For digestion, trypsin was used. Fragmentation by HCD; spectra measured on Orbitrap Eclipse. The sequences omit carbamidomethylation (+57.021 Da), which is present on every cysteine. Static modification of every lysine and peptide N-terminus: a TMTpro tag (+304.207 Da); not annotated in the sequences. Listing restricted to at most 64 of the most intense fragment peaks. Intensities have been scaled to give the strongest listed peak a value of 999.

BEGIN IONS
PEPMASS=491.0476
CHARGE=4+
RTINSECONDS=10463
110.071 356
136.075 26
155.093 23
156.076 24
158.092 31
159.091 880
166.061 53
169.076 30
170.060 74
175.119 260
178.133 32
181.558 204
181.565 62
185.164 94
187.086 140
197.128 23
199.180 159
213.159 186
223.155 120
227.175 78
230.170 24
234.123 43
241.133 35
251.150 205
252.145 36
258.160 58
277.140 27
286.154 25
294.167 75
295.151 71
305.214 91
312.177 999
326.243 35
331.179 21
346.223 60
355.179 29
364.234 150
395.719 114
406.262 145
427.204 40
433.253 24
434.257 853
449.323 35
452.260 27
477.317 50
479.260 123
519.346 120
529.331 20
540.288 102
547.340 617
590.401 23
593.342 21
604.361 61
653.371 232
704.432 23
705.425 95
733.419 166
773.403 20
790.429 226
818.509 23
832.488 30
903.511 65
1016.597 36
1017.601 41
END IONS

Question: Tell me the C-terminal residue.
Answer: Arginine (R).

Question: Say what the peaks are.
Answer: {"y_1 +R": 175.12, "y_2 +H": 312.18, "y_3 +D": 427.20, "y_4 +L": 540.29, "y_5 +L": 653.37, "y_6 +H": 790.43, "y_6++": 395.72, "y_7 +I": 903.51, "y_7++": 452.26, "y_8 +L": 1016.60, "b_1 +E": 434.26, "b_2 +L": 547.34, "b_3 +W": 733.42, "b_4 +V": 832.49, "y_1-NH3": 158.09, "y_2-H2O": 294.17, "y_2-NH3": 295.15, "y_6-NH3": 773.40, "b_2-H2O": 529.33, "a_1": 406.26, "a_2": 519.35, "a_3": 705.43, "int. VL-CO": 185.16, "int. LL-CO": 199.18, "int. VL": 213.16, "int. IH-CO": 223.16, "int. LL": 227.18, "int. IH": 251.15, "int. WV-CO": 258.16, "int. WV": 286.15, "int. VLL": 326.24, "int. LIH": 364.23, "int. LLIH": 477.32, "int. HLLD": 479.26, "imm(H)": 110.07, "imm(W)": 159.09, "whole tag": 305.21, "y_8 13C": 1017.60}

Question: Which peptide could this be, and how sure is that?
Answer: ELWVLLIHLLDHR
Chance of being right: 99%

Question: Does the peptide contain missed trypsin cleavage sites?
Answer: There are none.